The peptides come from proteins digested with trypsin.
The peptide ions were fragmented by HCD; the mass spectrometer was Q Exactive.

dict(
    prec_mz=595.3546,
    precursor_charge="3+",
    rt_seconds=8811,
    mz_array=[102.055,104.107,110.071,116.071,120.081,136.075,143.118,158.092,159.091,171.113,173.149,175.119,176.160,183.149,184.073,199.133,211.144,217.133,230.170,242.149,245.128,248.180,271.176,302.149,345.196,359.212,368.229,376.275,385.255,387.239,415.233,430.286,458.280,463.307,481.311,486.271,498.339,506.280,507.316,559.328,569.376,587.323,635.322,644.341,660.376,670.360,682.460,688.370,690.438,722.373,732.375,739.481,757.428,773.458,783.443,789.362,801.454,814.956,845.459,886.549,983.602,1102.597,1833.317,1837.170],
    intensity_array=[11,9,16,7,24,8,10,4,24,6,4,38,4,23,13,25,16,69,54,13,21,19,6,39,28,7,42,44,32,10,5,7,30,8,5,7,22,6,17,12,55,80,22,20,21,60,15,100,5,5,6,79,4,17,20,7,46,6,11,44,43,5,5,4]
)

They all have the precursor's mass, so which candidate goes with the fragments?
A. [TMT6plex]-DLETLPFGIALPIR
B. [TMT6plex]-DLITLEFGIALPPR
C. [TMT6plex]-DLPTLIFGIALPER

Answer: A ([TMT6plex]-DLETLPFGIALPIR). b and y ion matches: 14 for A, 3 for B and 3 for C.

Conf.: 99%
Fragment assignments: [(688.370, "b4"), (587.323, "b3"), (739.481, "y7"), (217.133, "internal PF-CO"), (670.360, "b4-H2O"), (569.376, "y5"), (230.170, "whole tag"), (801.454, "b5"), (886.549, "y8"), (983.602, "y9"), (368.229, "y3-NH3"), (302.149, "internal PFG"), (175.119, "y1"), (385.255, "y3"), (458.280, "b2"), (345.196, "b1"), (120.081, "Imm-F"), (183.149, "internal LP-CO"), (498.339, "y4"), (245.128, "internal PF"), (660.376, "a4"), (783.443, "b5-H2O"), (773.458, "a5"), (211.144, "internal LP"), (682.460, "y6"), (242.149, "internal GIA"), (559.328, "a3"), (102.055, "Imm-E"), (143.118, "internal GI-CO"), (486.271, "internal PFGIA"), (430.286, "a2"), (171.113, "internal GI"), (271.176, "y2-NH3"), (1102.597, "b8"), (415.233, "internal LPFG"), (481.311, "y4-NH3"), (158.092, "y1-NH3")]